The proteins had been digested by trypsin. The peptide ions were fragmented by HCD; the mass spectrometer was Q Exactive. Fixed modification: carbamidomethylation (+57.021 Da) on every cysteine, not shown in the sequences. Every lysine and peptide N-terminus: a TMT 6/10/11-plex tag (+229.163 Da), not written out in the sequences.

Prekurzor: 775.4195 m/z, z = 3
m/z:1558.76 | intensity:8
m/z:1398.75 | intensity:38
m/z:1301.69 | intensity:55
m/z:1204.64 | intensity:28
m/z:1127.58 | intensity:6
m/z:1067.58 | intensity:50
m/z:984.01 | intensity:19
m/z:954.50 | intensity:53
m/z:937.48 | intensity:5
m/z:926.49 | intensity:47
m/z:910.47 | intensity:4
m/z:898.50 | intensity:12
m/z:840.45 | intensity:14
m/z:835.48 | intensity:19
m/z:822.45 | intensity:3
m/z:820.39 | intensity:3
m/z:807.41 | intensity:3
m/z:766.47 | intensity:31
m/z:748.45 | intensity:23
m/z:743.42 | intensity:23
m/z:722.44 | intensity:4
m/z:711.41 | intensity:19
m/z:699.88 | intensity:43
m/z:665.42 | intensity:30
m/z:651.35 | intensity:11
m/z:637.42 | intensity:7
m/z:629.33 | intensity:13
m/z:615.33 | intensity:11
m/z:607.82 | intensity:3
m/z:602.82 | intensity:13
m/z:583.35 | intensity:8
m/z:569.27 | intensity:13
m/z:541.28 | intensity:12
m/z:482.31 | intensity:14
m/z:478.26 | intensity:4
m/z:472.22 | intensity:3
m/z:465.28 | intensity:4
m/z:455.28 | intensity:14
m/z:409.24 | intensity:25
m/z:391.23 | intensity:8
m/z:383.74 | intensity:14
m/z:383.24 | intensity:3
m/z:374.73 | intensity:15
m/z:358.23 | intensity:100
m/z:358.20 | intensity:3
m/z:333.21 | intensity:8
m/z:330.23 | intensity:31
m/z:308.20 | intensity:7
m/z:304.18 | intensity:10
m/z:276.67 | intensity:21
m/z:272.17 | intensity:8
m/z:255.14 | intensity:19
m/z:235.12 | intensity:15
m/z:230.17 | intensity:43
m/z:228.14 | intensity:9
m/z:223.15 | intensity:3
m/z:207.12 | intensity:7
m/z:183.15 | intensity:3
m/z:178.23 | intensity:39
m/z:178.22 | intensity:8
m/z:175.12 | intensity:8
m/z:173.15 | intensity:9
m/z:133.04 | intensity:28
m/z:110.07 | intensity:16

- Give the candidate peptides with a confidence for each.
  QPPLTCPPHLNEQTPLPR [99%]

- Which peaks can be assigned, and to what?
  110.07 -> imm(H), 133.04 -> imm(C(cam)), 175.12 -> y1, 207.12 -> int PH-CO, 230.17 -> intact tag, 235.12 -> int PH, 255.14 -> y2-NH3, 272.17 -> y2, 308.20 -> int PPL, 330.23 -> a1, 358.23 -> b1, 409.24 -> int PPLT, 455.28 -> b2, 465.28 -> y4-NH3, 472.22 -> int PLTC, 482.31 -> y4, 569.27 -> int PPLTC, 583.35 -> y5, 602.82 -> y10^2+, 629.33 -> b9^2+, 637.42 -> a4, 651.35 -> y11^2+, 665.42 -> b4, 699.88 -> y12^2+, 711.41 -> y6, 748.45 -> b5-H2O, 766.47 -> b5, 807.41 -> b12^2+, 822.45 -> y7-H2O, 840.45 -> y7, 898.50 -> a6, 926.49 -> b6, 937.48 -> y8-NH3, 954.50 -> y8, 984.01 -> y17^2+, 1067.58 -> y9, 1204.64 -> y10, 1301.69 -> y11, 1398.75 -> y12, 1558.76 -> y13

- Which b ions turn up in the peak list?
  b1, b2, b4, b5, b6, b9 and b12.

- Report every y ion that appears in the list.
  y1, y2, y4, y5, y6, y7, y8, y9, y10, y11, y12, y13 and y17.

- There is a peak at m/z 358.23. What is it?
  m/z 358.23 is assigned as b1, that is, the first residue (Q), charge 1+.